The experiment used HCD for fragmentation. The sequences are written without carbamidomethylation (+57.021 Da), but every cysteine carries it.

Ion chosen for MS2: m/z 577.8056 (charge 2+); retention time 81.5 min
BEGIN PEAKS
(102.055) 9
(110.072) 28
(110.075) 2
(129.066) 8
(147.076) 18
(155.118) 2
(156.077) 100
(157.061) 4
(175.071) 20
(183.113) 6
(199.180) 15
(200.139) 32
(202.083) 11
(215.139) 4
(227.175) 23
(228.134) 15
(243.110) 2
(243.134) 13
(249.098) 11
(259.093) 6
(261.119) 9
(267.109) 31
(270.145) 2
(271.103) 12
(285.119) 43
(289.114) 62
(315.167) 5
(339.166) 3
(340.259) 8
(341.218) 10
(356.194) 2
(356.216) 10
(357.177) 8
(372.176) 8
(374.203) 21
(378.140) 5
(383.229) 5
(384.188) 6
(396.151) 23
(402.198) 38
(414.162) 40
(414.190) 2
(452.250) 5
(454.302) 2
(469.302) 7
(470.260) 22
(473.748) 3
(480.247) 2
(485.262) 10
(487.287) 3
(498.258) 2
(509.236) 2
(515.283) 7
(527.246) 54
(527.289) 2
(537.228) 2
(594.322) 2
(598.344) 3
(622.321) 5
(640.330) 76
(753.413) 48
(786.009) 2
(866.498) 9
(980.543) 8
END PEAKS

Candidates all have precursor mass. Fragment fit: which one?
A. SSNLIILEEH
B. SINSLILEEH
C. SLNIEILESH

A, that is, SSNLIILEEH.

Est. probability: 0.99
Fragment matches:
* 102.055 = Imm-E
* 110.072 = Imm-H
* 147.076 = a2
* 156.077 = y1
* 157.061 = b2-H2O
* 175.071 = b2
* 199.180 = internal LI-CO
* 200.139 = internal NL-CO
* 202.083 = internal SN
* 215.139 = internal LE-CO
* 227.175 = internal LI
* 228.134 = internal NL
* 243.134 = internal LE
* 259.093 = internal EE
* 261.119 = a3
* 267.109 = y2-H2O
* 271.103 = b3-H2O
* 285.119 = y2
* 289.114 = b3
* 315.167 = internal SNL
* 340.259 = internal LII
* 341.218 = internal NLI
* 356.216 = internal ILE
* 372.176 = internal LEE
* 374.203 = a4
* 384.188 = b4-H2O
* 396.151 = y3-H2O
* 402.198 = b4
* 414.162 = y3
* 454.302 = internal NLII
* 469.302 = internal IILE
* 485.262 = internal ILEE
* 487.287 = a5
* 498.258 = b5-NH3
* 509.236 = y4-H2O
* 515.283 = b5
* 527.246 = y4
* 622.321 = y5-H2O
* 640.330 = y5
* 753.413 = y6
* 866.498 = y7
* 980.543 = y8